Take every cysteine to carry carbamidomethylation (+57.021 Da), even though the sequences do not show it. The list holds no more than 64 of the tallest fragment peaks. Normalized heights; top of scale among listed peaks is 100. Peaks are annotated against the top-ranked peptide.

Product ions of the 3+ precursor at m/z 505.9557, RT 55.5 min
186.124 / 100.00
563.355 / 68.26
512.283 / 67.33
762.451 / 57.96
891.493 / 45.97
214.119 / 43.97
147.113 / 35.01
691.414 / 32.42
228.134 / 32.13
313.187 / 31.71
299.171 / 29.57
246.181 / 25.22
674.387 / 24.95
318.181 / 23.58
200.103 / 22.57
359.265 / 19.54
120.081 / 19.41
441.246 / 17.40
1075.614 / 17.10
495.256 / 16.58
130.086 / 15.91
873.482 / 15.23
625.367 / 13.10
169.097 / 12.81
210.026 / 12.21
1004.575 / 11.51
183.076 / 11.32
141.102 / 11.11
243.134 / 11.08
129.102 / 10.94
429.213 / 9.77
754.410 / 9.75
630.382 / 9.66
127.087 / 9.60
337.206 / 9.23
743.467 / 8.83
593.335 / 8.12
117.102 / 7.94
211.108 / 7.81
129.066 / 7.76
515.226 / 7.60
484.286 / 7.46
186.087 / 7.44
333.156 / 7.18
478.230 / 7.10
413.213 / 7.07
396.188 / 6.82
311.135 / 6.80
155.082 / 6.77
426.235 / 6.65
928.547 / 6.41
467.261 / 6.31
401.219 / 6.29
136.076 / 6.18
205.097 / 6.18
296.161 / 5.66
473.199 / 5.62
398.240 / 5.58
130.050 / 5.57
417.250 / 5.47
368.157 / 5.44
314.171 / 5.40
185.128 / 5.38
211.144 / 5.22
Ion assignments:
y1: 147.113
y2: 246.181
y3: 359.265
y5: 563.355
y6: 691.414
y7: 762.451
y8: 891.493
y9: 1004.575
y10: 1075.614
b2: 214.119
b3: 313.187
b4: 441.246
b5: 512.283
b6: 625.367
b7: 754.410
y1-H2O: 129.102
y1-NH3: 130.086
y6-NH3: 674.387
y8-H2O: 873.482
y11-H2O^2+: 593.335
b3-NH3: 296.161
b5-NH3: 495.256
a2: 186.124
a5: 484.286
int(AL): 185.128
int(QG): 186.087
int(QA): 200.103
int(GF): 205.097
int(VQ): 228.134
int(LE): 243.134
int(VQA): 299.171
int(ALE): 314.171
int(GFL): 318.181
int(QGF): 333.156
int(VVQA): 398.240
int(GFLV): 417.250
F immonium: 120.081
Possible identities:
1) NVVQALEAQGFLVK (confidence 0.99)
Mods: none | Molecular formula: C69H114N18O20 | Cleavages seen: 11 of 13 | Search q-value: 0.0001 | From protein: Valine--tRNA ligase (valS, Q55522) | Observed mass: 1514.845 Da | Order not shown by the fragments: N1-V2, G10-F11

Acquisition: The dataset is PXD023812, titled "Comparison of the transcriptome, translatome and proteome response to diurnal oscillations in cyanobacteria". Organism: Synechocystis sp. PCC 6803 substr. GT-I. Recorded for this sample: strain: PCC 6803 substrain GT-I; material: cells; medium: BG-11; setting: turbidostat photobioreactor, artificial day-night light regime, 7% CO2. The sample was digested using trypsin. The instrument in this experiment was Q Exactive HF; ions were fragmented by HCD.